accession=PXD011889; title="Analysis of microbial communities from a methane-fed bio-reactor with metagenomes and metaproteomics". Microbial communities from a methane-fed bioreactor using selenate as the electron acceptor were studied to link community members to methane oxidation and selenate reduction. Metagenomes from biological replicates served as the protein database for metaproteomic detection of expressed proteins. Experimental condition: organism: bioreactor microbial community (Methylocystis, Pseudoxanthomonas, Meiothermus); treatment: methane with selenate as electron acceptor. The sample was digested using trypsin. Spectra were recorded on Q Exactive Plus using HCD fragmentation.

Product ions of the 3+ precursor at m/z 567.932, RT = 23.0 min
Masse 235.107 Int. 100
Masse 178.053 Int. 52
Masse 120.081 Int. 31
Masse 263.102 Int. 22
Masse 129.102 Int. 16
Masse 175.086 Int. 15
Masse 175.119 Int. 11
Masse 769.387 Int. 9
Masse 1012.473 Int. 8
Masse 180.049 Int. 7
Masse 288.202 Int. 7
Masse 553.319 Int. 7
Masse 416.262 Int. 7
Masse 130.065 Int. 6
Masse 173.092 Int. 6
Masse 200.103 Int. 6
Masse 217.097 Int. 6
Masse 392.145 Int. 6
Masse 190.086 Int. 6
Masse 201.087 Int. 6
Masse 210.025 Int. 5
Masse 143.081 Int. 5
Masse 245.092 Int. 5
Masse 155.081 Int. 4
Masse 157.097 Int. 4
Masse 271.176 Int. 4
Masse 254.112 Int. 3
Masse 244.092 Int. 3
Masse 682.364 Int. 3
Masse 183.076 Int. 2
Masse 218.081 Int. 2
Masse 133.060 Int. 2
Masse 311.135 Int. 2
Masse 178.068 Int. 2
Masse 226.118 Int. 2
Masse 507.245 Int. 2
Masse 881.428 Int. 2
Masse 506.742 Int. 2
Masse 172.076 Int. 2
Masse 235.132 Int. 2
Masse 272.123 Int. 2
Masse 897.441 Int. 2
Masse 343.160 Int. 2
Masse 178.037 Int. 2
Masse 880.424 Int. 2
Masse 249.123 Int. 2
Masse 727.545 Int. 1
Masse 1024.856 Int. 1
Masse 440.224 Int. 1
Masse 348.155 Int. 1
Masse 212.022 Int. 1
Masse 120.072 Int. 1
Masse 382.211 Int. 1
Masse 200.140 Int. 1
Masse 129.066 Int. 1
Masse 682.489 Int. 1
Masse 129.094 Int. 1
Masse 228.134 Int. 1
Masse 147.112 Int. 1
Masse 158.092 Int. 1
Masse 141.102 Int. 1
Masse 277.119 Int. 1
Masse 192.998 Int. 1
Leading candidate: DFEAAGVDQSEHQIR [0.99]
Modified residues: none
Monoisotopic mass: 1700.7754 Da
Bond coverage: 10 of 14
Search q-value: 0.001
Protein match: DUF1476 domain-containing protein (LMG27198_33280, A0A9W6GWQ6)
Position in protein: 102-116
Measured neutral mass: 1700.774 Da
Peak identities:
Masse 235.107 Int. 100 <a2>
Masse 178.053 Int. 52 <?>
Masse 120.081 Int. 31 <Imm-F>
Masse 263.102 Int. 22 <b2>
Masse 129.102 Int. 16 <int(GV-CO)>
Masse 175.086 Int. 15 <?>
Masse 175.119 Int. 11 <y1>
Masse 769.387 Int. 9 <y6>
Masse 1012.473 Int. 8 <y8>
Masse 180.049 Int. 7 <?>
Masse 288.202 Int. 7 <y2>
Masse 553.319 Int. 7 <y4>
Masse 416.262 Int. 7 <y3>
Masse 130.065 Int. 6 <?>
Masse 173.092 Int. 6 <int(EA-CO)>
Masse 200.103 Int. 6 <int(AAG)>
Masse 217.097 Int. 6 <?>
Masse 392.145 Int. 6 <b3>
Masse 190.086 Int. 6 <?>
Masse 201.087 Int. 6 <int(EA)>
Masse 210.025 Int. 5 <?>
Masse 143.081 Int. 5 <int(AA)>
Masse 245.092 Int. 5 <b2-H2O>
Masse 155.081 Int. 4 <?>
Masse 157.097 Int. 4 <int(GV)>
Masse 271.176 Int. 4 <y2-NH3>
Masse 254.112 Int. 3 <int(EAA-H2O)>
Masse 244.092 Int. 3 <int(DQ)>
Masse 682.364 Int. 3 <y5>
Masse 183.076 Int. 2 <int(EA-H2O)>
Masse 218.081 Int. 2 <?>
Masse 133.060 Int. 2 <?>
Masse 311.135 Int. 2 <?>
Masse 178.068 Int. 2 <?>
Masse 226.118 Int. 2 <?>
Masse 507.245 Int. 2 <y8^2 iso1>
Masse 881.428 Int. 2 <?>
Masse 506.742 Int. 2 <y8^2>
Masse 172.076 Int. 2 <?>
Masse 235.132 Int. 2 <?>
Masse 272.123 Int. 2 <int(EAA)>
Masse 897.441 Int. 2 <y7>
Masse 343.160 Int. 2 <int(VDQ)>
Masse 178.037 Int. 2 <?>
Masse 880.424 Int. 2 <y7-NH3>
Masse 249.123 Int. 2 <int(FE-CO)>
Masse 727.545 Int. 1 <?>
Masse 1024.856 Int. 1 <?>
Masse 440.224 Int. 1 <y7-H2O^2>
Masse 348.155 Int. 1 <int(FEA)>
Masse 212.022 Int. 1 <?>
Masse 120.072 Int. 1 <?>
Masse 382.211 Int. 1 <?>
Masse 200.140 Int. 1 <?>
Masse 129.066 Int. 1 <int(AG)>
Masse 682.489 Int. 1 <?>
Masse 129.094 Int. 1 <?>
Masse 228.134 Int. 1 <int(AGV)>
Masse 147.112 Int. 1 <?>
Masse 158.092 Int. 1 <y1-NH3>
Masse 141.102 Int. 1 <?>
Masse 277.119 Int. 1 <int(FE)>
Masse 192.998 Int. 1 <?>